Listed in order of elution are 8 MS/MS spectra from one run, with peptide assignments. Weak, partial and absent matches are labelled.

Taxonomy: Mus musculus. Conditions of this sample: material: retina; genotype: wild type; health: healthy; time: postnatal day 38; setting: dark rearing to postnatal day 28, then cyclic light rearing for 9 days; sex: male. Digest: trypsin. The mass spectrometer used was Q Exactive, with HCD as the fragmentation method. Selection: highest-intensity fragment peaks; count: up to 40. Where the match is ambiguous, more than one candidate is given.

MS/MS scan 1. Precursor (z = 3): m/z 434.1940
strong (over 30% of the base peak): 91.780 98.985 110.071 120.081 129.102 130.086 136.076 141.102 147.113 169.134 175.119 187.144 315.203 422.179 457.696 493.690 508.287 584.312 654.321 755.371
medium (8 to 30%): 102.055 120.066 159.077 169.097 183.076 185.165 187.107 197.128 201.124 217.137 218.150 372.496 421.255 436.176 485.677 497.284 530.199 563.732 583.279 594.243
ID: LMHPQPEDPAK and a calcium ion in place of two protons (+37.947 Da), position not fixed by the fragments (prob. 90%)
Peak labels: 147.113 [y1+], 218.150 [y2+], 315.203 [y3+], 594.243 [y10++], 436.176 [b7++], 493.690 [b8++], 129.102 [y1-H2O+], 130.086 [y1-NH3+], 201.124 [y2-NH3+], 217.137 [a2+], 110.071 [H immonium]

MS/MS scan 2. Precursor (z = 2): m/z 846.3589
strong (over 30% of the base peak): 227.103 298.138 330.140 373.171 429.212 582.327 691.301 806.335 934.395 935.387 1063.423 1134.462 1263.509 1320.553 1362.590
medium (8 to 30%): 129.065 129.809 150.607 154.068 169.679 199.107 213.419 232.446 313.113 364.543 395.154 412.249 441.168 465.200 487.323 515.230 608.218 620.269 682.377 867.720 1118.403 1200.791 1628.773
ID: SNQVEAEGADAGPAPEAG plus a sodium ion in place of a proton (+21.982 Da), site not determined (prob. 90%)
Peak labels: 395.154 [y4+], 620.269 [y7+], 691.301 [y8+], 806.335 [y9+], 934.395 [y11+], 1063.423 [y12+], 1134.462 [y13+], 1263.509 [y14+], 1362.590 [y15+], 330.140 [b3+], 429.212 [b4+], 129.065 [y2-H2O+], 313.113 [b3-NH3+]

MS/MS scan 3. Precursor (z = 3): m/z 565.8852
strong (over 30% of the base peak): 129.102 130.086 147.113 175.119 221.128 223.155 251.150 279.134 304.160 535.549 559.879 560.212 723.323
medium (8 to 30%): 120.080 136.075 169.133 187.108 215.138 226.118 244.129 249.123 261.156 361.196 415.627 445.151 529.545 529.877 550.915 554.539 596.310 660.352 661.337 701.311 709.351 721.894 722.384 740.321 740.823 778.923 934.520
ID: C[Carbamidomethyl]C[Carbamidomethyl]EEVRDYIEER, carrying a calcium ion in place of two protons (+37.947 Da) at an undetermined site (prob. 35%)
Peak labels: 175.119 [y1+], 304.160 [y2+], 709.351 [y5+], 559.879 [parent-H2O+++], 560.212 [parent-NH3+++], 136.075 [Y immonium]

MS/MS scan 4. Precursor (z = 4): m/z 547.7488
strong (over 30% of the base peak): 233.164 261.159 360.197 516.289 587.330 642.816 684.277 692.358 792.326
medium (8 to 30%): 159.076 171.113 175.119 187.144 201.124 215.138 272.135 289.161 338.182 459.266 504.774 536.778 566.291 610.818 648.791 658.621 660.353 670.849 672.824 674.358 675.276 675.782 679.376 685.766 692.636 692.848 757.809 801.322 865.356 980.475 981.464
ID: LTGFHETSNINDFSAGVANR plus a calcium ion in place of two protons (+37.947 Da), site not determined (prob. 40%)
Peak labels: 175.119 [y1+], 289.161 [y2+], 360.197 [y3+], 459.266 [y4+], 516.289 [y5+], 587.330 [y6+], 674.358 [y7+], 658.621 [y18+++], 215.138 [b2+], 684.277 [b12++], 757.809 [b13++], 801.322 [b14++], 865.356 [b16++], 272.135 [y2-NH3+], 675.276 [b12-H2O++], 792.326 [b14-H2O++], 187.144 [a2+], 159.076 [internal TG], 171.113 [internal VA], 675.782 [b12-H2O++ isotope]

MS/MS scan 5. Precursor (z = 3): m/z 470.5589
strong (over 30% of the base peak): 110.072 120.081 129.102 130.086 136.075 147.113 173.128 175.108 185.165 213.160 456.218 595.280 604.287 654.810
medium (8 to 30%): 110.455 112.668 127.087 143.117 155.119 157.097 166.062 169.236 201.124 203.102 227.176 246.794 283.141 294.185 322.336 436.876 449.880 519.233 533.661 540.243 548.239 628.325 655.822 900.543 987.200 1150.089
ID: TTGIIETQFSFK and a calcium ion in place of two protons (+37.947 Da), position not fixed by the fragments (prob. 40%)
Peak labels: 147.113 [y1+], 519.233 [y8++], 604.287 [y10++], 654.810 [y11++], 436.876 [y11+++], 203.102 [b2+], 129.102 [y1-H2O+], 130.086 [y1-NH3+], 595.280 [y10-H2O++], 175.108 [a2+], 120.081 [F immonium]

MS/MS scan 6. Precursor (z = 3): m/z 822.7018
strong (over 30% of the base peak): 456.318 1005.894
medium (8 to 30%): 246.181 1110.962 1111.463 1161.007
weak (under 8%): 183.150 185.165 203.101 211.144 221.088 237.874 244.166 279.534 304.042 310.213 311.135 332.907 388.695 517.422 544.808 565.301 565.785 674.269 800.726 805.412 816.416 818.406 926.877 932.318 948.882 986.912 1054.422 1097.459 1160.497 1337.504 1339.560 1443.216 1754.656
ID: C[Pyro-carbamidomethyl]C[Carbamidomethyl]EEVRDYIEERSGEDPLVK (prob. 40%)
Peak labels: 246.181 [y2+], 456.318 [y4+], 565.301 [y10++], 304.042 [b2+], 932.318 [b7+], 1337.504 [b10+], 1005.894 [b16++], 1054.422 [b17++], 1110.962 [b18++], 1160.497 [b19++], 183.150 [internal PL-CO], 211.144 [internal PL], 310.213 [internal PLV], 1111.463 [b18++ isotope], 1161.007 [b19++ isotope]

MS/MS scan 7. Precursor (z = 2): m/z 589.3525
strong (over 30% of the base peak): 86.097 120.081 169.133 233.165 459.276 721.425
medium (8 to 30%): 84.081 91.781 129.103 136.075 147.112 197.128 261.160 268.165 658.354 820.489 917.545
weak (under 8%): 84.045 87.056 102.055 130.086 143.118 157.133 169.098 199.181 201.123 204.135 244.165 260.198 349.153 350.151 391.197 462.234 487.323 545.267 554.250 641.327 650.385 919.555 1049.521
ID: LFPVAYNLIK (prob. 99%)
PTMs: none
Formula: C59H92N12O13
Calculated monoisotopic mass: 1176.6907 Da
Precursor mass error: -0.2 ppm
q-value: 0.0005
Peak labels: 147.112 [y1+], 260.198 [y2+], 487.323 [y4+], 650.385 [y5+], 721.425 [y6+], 820.489 [y7+], 917.545 [y8+], 459.276 [y8++], 261.160 [b2+], 129.103 [y1-H2O+], 130.086 [y1-NH3+], 233.165 [a2+], 169.133 [internal PV-CO], 197.128 [internal PV], 268.165 [internal PVA], 349.153 [internal AYN], 391.197 [internal YNL], 462.234 [internal AYNL], 545.267 [internal PVAYN], 658.354 [internal PVAYNL], 84.081 [K-NH3 immonium], 86.097 [L/I immonium], 87.056 [N immonium], 120.081 [F immonium], 136.075 [Y immonium]

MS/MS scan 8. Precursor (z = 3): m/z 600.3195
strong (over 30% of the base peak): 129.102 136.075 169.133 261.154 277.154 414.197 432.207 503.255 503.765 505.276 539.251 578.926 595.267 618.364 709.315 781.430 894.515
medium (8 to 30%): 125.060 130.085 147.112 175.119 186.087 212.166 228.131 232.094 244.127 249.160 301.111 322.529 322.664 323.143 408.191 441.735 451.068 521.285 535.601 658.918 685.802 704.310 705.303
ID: [Carbamidomethyl]-SSSIYNPVIYIMLNK (prob. 75%)
Peak labels: 147.112 [y1+], 261.154 [y2+], 505.276 [y4+], 618.364 [y5+], 781.430 [y6+], 894.515 [y7+], 232.094 [b2+], 432.207 [b4+], 595.267 [b5+], 709.315 [b6+], 129.102 [y1-H2O+], 130.085 [y1-NH3+], 244.127 [y2-NH3+], 301.111 [b3-H2O+], 414.197 [b4-H2O+], 249.160 [internal IY-CO], 277.154 [internal IY], 408.191 [internal YIM], 136.075 [Y immonium]